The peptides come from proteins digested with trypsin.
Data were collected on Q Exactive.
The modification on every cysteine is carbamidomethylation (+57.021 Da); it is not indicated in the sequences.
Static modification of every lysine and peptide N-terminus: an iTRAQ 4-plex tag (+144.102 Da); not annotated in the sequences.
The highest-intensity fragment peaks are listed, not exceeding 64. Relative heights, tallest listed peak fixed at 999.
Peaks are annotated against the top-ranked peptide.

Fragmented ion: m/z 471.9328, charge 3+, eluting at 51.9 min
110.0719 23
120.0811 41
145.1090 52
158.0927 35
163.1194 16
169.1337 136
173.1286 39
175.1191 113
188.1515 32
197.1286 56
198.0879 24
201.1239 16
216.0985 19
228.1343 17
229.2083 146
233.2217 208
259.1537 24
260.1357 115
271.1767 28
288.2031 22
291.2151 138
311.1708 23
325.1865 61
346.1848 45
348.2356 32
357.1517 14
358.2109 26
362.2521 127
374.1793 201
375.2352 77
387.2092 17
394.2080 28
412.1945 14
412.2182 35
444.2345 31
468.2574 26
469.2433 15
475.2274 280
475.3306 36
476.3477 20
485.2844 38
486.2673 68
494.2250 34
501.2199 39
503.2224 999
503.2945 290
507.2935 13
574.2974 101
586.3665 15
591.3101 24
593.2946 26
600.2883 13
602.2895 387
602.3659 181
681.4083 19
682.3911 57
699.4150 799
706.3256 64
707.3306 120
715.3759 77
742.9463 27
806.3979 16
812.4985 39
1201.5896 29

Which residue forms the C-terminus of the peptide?
R, that is, arginine.

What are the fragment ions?
175.1191 (y1); 288.2031 (y2); 375.2352 (y3); 503.2945 (y4); 602.3659 (y5); 699.4150 (y6); 812.4985 (y7); 260.1357 (b1); 374.1793 (b2); 503.2224 (b3); 602.2895 (b4); 715.3759 (b5); 158.0927 (y1-17); 271.1767 (y2-17); 358.2109 (y3-17); 485.2844 (y4-18); 486.2673 (y4-17); 681.4083 (y6-18); 682.3911 (y6-17); 357.1517 (b2-17); 346.1848 (a2); 475.2274 (a3); 574.2974 (a4); 169.1337 (internal-PV-28); 173.1286 (internal-SI-28); 197.1286 (internal-PV); 198.0879 (internal-QS-18); 201.1239 (internal-SI); 216.0985 (internal-QS); 228.1343 (internal-VQ); 325.1865 (internal-PVQ); 412.2182 (internal-PVQS); 145.1090 (cleaved tag)

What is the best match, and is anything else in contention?
DNEVLPVQSIR
Conf.: 99%

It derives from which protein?
Carboxy-terminal-processing protease (ctpA, A0AAQ1DYJ2), residues 37 to 47 (not unique: other genes encoding it, 2).

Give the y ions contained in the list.
y1, y2, y3, y4, y5, y6 and y7.